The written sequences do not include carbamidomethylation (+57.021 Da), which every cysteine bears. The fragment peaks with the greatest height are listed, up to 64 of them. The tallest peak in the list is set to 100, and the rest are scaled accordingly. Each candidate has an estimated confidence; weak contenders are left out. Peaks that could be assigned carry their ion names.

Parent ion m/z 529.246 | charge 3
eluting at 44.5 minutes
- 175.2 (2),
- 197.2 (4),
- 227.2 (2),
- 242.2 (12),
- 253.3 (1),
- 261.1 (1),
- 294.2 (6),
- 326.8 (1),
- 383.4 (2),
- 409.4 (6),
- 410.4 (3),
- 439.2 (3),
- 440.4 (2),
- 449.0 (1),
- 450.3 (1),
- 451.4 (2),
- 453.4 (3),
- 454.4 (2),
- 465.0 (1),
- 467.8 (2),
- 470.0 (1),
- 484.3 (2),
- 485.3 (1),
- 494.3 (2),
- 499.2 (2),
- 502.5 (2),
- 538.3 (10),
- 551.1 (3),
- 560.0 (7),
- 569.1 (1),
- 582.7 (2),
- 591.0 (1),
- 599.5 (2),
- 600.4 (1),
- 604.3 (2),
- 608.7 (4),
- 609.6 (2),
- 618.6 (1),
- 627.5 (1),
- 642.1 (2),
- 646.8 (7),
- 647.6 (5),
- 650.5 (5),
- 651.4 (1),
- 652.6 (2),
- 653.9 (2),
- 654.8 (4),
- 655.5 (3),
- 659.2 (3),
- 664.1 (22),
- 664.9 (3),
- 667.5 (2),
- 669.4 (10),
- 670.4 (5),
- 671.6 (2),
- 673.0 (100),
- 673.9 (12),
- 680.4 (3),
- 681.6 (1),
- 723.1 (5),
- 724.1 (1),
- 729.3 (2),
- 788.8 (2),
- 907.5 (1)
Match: no confident match
Measured neutral mass: 1584.716 Da

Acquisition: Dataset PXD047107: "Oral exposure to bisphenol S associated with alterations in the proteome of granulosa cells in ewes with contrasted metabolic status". This one is from Ovis aries. Digestion: trypsin. Spectrometer: LTQ Orbitrap Velos. Expect fragment mass errors of up to 0.5 m/z.